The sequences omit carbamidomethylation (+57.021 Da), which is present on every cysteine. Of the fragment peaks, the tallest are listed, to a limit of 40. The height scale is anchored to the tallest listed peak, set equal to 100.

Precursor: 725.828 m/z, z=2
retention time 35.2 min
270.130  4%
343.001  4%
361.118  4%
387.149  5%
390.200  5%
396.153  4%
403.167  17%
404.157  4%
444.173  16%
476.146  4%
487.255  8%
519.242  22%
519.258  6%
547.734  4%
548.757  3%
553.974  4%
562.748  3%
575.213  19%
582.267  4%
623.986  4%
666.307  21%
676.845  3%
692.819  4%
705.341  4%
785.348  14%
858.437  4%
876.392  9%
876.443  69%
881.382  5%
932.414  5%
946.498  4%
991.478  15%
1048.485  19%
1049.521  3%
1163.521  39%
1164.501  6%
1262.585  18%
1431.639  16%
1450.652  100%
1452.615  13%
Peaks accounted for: 270.130 is b_3-H2O, 387.149 is internal VDGD, 390.200 is y_3, 403.167 is b_4, 487.255 is internal PLFE, 519.242 is y_4, 575.213 is b_6, 582.267 is y_10++, 666.307 is y_5, 785.348 is b_8, 858.437 is y_7-H2O, 876.443 is y_7, 932.414 is b_9, 991.478 is y_8, 1048.485 is y_9, 1163.521 is y_10, 1262.585 is y_11, 1450.652 is prec
Proposed sequence: MGVDGDPLFENEK 0.99
Modified residues: none
Chemical formula: C62H95N15O23S
Calculated mass: 1449.6446 Da
Intensity explained: 75%
Cleavages seen: 8 of 12
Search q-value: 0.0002
Source protein: Iron-sulfur cluster carrier protein (CCNA_02180, A0A0H3CBE0)
Location: 164-176
Measured neutral mass: 1449.641 Da
Peptide ends: one end was not made by the enzyme
Residues the ladder does not order: M1-G2, P7-L8, N11-K13

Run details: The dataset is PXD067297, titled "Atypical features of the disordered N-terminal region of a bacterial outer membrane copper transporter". The sample was obtained from Caulobacter vibrioides NA1000. Experimental condition: strain: NA1000; medium: PYE. The protein sample was treated with trypsin for digestion. Tandem mass spectra were obtained on timsTOF Pro.